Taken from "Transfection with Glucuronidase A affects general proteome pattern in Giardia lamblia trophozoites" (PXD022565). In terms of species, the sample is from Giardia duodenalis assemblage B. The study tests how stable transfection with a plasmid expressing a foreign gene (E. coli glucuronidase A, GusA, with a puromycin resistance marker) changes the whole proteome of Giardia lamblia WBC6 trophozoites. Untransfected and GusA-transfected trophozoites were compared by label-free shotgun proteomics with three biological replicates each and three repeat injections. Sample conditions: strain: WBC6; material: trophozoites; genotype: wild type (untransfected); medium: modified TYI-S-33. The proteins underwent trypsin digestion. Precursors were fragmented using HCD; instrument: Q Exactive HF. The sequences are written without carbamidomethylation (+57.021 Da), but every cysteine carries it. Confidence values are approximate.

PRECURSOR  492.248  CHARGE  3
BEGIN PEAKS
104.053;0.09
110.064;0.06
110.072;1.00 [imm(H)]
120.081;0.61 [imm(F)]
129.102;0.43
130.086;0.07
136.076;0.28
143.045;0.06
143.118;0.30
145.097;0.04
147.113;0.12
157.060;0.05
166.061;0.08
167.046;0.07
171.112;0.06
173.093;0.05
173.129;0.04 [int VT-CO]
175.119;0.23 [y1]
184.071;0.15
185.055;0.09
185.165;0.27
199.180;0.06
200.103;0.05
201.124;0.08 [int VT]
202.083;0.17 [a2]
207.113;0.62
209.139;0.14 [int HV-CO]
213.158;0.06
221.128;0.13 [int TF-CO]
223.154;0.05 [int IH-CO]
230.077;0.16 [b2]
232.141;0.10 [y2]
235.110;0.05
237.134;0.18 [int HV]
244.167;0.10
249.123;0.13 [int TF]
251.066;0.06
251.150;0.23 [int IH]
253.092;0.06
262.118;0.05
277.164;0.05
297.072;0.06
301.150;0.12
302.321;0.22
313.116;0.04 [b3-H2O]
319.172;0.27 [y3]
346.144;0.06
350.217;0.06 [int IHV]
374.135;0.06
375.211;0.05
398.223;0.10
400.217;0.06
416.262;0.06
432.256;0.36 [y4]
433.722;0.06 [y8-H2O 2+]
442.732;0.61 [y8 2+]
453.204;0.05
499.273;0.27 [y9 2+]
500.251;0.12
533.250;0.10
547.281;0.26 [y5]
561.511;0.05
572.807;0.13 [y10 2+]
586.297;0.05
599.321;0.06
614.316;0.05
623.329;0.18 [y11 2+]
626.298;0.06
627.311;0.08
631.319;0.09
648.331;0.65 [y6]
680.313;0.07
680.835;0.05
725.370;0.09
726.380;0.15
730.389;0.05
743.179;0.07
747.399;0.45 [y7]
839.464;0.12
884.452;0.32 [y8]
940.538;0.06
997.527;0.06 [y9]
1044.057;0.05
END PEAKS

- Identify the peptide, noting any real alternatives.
    NDTFIHVTDLSGR: confident